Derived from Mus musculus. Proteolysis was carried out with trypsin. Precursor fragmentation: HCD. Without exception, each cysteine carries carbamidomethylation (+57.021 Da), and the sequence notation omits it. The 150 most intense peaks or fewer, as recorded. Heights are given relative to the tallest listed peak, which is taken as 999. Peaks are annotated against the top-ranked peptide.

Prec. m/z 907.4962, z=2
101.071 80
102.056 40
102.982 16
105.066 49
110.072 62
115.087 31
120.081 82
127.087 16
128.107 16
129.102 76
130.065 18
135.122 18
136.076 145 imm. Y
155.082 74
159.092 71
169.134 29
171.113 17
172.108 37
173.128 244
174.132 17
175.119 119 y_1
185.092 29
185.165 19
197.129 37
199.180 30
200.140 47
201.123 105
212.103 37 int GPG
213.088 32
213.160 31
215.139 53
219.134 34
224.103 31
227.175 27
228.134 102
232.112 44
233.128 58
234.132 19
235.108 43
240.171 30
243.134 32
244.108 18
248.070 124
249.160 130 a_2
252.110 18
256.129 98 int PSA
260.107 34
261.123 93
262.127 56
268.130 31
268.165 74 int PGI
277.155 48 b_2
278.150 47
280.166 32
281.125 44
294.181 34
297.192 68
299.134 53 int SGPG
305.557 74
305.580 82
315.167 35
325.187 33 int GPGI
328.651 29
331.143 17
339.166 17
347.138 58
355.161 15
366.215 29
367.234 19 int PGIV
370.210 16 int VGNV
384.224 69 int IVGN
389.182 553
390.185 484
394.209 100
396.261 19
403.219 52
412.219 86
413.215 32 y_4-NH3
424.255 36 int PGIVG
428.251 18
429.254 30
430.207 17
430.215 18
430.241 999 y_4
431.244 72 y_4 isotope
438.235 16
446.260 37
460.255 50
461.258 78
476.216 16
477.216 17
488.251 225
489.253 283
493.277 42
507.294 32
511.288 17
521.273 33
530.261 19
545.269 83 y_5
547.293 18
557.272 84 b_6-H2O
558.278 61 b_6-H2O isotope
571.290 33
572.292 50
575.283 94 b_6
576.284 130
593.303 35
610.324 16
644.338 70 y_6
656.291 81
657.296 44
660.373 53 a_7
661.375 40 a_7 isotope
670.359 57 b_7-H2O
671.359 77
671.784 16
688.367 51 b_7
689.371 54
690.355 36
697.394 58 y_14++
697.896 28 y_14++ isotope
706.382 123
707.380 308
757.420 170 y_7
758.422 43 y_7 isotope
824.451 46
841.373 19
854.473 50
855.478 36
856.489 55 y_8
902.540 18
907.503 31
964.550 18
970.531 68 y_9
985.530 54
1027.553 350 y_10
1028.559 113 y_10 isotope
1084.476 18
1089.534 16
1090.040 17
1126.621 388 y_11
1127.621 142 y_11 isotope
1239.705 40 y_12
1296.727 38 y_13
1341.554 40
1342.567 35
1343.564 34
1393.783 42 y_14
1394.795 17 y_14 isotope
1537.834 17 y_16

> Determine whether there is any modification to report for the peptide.
No, none to report.

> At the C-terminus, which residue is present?
That is arginine (R).

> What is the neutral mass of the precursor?
It comes to 1812.978 Da, via (m/z − 1.00728) × 2.

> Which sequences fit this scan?
#1 LYSGPGIVGNVLVDPSAR 0.99

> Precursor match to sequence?
That is an error of +2.5 ppm, since the calculated m/z is 907.4940.

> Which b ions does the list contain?
b2, b6 and b7.

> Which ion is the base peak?
m/z 430.241: y_4, the last 4 residues (PSAR), charge 1+.

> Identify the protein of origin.
Mannose-1-phosphate guanylyltransferase catalytic subunit beta (Gmppb, Q8BTZ7), residues 244 to 261.